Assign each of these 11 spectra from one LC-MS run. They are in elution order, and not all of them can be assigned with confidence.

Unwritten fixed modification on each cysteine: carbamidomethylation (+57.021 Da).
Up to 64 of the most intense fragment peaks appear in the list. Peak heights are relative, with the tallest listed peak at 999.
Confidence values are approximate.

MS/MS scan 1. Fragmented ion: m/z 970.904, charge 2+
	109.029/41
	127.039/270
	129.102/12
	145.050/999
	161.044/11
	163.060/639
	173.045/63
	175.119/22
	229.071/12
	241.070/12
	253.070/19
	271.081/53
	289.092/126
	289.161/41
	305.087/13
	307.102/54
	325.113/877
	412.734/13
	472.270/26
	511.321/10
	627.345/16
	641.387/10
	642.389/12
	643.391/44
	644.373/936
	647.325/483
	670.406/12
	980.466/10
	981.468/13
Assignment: no peptide assigned

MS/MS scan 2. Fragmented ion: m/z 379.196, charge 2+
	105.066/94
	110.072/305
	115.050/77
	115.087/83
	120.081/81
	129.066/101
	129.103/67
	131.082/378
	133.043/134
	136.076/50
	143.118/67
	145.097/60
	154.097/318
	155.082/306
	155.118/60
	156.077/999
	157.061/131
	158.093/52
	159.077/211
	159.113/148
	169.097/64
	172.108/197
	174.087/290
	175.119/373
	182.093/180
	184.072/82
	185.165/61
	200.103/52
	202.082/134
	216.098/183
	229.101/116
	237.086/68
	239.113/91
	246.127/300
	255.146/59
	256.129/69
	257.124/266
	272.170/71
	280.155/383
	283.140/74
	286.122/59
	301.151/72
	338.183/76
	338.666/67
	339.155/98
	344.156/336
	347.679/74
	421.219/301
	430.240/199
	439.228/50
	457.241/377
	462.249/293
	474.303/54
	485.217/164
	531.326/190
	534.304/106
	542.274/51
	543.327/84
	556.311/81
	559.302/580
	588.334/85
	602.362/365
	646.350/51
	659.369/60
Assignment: none found

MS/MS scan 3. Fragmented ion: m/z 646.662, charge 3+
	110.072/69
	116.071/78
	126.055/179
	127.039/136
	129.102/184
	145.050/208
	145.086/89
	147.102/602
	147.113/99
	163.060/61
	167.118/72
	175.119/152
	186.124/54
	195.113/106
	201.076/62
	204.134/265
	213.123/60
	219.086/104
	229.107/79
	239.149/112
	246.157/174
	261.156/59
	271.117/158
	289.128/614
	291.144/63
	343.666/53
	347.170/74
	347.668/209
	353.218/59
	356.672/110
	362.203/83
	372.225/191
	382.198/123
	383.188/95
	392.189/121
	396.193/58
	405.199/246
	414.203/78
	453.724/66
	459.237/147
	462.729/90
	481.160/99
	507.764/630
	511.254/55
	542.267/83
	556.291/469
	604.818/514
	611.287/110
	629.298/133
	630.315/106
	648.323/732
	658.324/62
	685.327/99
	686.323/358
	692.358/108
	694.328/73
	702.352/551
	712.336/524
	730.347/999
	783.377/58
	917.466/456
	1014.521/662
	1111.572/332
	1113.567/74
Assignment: RPSGSGSTPPPPQSQSSVGK [90%]
Identified fragments:
y1-H2O 129.102
y1 147.113
int PP-CO 167.118
y2-H2O 186.124
int PP 195.113
y2 204.134
b8-H2O 2+ 356.672
y4-H2O 372.225
b9-H2O 2+ 405.199
b9 2+ 414.203
b10-H2O 2+ 453.724
y9 2+ 459.237
b10 2+ 462.729
y10 2+ 507.764
b11 2+ 511.254
b6 542.267
y11 2+ 556.291
y12 2+ 604.818
b7-H2O 611.287
b7 629.298
b14-H2O 2+ 658.324
y7 692.358
a8 702.352
b8-H2O 712.336
b8 730.347
y9 917.466
y10 1014.521
y11 1111.572

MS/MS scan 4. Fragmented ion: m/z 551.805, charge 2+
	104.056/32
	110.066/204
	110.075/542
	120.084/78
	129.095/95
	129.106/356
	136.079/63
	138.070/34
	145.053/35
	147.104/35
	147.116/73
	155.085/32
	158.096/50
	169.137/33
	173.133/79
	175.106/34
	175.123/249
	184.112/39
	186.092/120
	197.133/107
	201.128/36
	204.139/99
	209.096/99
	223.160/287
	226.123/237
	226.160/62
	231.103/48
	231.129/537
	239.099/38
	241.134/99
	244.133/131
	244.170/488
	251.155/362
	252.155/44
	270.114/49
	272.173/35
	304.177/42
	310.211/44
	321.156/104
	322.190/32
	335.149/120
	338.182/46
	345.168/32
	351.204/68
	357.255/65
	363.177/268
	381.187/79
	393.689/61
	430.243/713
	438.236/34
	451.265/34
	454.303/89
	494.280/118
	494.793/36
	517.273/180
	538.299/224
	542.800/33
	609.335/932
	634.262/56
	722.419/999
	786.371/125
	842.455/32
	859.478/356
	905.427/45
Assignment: DKHLASLYR [99%]
Identified fragments:
y2-NH3 321.156
int HLA 322.190
y2 338.182
b3-H2O 363.177
b3 381.187
y7 2+ 430.243
y3 451.265
y4 538.299
parent-H2O 2+ 542.800
y5 609.335
y6 722.419
y7-NH3 842.455
y7 859.478

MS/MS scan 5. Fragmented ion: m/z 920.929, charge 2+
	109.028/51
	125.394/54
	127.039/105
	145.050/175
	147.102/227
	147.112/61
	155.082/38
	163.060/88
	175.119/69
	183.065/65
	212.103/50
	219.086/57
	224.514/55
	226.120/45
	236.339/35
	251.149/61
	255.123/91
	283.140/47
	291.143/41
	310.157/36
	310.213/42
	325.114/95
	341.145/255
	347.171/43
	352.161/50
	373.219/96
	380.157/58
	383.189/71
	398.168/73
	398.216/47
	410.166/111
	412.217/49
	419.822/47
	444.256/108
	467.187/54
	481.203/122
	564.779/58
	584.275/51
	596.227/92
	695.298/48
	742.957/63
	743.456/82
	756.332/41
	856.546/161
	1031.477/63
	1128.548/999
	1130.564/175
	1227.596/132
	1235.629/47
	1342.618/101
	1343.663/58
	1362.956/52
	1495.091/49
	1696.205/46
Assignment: ESGPGADVPGCQLEAPTR [90%]
Identified fragments:
y1 175.119
int GPG 212.103
int PGA 226.120
int GPGA 283.140
int PGAD 341.145
y3 373.219
int ADVP 383.189
b5-H2O 410.166
y4 444.256
b6-H2O 481.203
y10 2+ 564.779
b7-H2O 596.227
b8-H2O 695.298
y9 1031.477
y10 1128.548
y11 1227.596
y12 1342.618

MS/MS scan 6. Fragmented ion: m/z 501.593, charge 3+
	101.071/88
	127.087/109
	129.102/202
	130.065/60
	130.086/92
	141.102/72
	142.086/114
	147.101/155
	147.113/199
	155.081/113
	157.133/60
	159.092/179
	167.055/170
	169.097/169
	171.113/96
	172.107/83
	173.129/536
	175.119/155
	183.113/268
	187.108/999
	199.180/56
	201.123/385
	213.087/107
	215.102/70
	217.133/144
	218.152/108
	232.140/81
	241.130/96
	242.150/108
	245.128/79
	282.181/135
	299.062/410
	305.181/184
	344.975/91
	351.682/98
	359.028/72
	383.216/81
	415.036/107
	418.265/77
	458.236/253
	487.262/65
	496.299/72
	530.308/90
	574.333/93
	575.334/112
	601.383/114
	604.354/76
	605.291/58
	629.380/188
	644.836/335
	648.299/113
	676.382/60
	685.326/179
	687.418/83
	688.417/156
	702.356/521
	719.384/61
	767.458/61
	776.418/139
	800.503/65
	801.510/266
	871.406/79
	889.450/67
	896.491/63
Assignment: DVTRPSGADWLSAK [99%]
Identified fragments:
y1-H2O 129.102
y1-NH3 130.086
y1 147.113
imm(W) 159.092
a2 187.108
y2-NH3 201.123
b2 215.102
y2 218.152
y3 305.181
y6-NH3 2+ 351.682
y4 418.265
y5 604.354
y12 2+ 644.836
y6-NH3 702.356
y6 719.384

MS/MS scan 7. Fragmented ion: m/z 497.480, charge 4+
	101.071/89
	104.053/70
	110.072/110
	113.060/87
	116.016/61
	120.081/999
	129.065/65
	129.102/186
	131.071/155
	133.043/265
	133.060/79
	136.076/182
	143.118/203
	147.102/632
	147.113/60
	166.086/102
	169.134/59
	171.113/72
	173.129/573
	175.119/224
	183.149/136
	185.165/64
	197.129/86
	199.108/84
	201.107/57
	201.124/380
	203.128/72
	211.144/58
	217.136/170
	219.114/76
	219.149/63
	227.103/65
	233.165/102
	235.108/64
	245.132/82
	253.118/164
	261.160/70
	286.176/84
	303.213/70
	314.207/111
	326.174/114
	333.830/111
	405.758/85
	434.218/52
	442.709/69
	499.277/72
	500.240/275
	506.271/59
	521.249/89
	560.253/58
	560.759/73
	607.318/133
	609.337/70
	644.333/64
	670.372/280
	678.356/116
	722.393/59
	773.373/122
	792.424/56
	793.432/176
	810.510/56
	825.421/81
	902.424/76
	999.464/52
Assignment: no reliable match

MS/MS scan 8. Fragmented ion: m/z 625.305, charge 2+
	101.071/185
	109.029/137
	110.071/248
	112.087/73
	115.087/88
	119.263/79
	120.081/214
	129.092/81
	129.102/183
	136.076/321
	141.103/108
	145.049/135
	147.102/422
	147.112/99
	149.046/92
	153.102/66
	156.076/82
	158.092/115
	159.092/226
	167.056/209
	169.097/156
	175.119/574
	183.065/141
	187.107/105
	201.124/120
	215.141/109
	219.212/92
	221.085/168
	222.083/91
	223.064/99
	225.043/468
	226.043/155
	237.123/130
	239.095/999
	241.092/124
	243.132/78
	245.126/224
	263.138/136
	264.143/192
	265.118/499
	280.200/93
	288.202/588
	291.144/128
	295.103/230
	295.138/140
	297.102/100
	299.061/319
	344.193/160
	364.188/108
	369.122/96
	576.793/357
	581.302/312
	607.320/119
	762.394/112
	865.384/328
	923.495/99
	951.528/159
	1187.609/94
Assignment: unknown

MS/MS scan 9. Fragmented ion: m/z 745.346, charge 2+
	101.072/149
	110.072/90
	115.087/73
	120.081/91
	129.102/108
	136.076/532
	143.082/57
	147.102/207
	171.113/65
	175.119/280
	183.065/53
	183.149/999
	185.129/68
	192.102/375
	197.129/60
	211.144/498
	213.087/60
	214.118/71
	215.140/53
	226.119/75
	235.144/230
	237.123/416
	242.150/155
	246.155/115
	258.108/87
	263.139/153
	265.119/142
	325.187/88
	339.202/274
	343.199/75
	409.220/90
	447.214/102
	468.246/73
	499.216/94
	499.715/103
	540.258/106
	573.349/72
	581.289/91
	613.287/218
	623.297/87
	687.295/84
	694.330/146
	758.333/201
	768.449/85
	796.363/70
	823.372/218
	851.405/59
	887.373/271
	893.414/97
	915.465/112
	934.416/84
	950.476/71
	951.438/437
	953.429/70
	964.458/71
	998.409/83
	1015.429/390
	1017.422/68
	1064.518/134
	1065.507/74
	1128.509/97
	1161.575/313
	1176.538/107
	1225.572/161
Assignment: YTPLQEAM(ox)MYAR [90%]; alternatively YTPLQEAMM(ox)YAR [5%]
Identified fragments, taking the likeliest candidate:
imm(Q) 101.072
imm(Y) 136.076
y1 175.119
a2 237.123
y2 246.155
b2 265.119
int PLQ 339.202
y3 409.220
int PLQE 468.246
y8-H2O 2+ 499.216
y8-H2O 2+ 13C 499.715
y4 540.258
y10-CH4SO 2+ 581.289
y10 2+ 613.287
y5-CH4SO 623.297
y5 687.295
y6-CH4SO 694.330
y6 758.333
y7-CH4SO 823.372
y7 887.373
y8-CH4SO 951.438
y8-NH3 998.409
y8 1015.429
y9-CH4SO 1064.518
y9 1128.509
y10-CH4SO 1161.575
y10 1225.572

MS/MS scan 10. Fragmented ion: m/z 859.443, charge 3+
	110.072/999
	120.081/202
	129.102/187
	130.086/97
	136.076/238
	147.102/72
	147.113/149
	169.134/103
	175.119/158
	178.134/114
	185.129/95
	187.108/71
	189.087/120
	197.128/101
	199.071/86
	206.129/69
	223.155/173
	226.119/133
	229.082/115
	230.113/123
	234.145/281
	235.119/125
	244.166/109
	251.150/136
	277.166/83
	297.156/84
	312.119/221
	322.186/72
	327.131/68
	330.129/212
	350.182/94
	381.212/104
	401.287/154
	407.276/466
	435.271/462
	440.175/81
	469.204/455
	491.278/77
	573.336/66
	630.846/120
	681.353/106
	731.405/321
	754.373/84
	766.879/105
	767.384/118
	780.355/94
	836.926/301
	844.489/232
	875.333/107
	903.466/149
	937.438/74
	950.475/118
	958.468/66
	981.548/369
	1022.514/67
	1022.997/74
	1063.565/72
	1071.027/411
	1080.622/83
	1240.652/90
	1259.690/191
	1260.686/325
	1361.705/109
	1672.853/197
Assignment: no reliable match
Some peaks fit a peptide that may have been co-isolated: ADYECVHLSAGDLLR/2 at m/z 859.91, with y1 175.119, y3 401.287, y5 573.336, y7 731.405, y8 844.489, b7 875.333, y9 981.548, y10 1080.622, y11 1240.652

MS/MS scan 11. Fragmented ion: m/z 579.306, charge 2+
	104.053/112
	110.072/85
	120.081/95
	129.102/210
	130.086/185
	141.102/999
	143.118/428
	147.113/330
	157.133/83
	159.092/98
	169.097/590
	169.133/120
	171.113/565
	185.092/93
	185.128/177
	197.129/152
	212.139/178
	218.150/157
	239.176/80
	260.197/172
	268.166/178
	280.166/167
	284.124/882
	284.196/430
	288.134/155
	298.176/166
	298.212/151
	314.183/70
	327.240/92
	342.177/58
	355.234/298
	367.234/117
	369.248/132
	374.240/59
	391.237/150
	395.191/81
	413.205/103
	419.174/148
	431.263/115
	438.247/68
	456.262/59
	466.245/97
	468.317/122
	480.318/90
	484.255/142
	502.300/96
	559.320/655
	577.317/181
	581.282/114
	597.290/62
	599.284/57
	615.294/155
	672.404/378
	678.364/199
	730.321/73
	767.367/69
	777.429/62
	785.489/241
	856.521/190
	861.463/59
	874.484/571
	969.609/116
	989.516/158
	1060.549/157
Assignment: none found

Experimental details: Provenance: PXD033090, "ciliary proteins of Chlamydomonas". Species of origin: Chlamydomonas reinhardtii. The proteins underwent trypsin digestion. Which instrument and fragmentation? Q Exactive HF and HCD.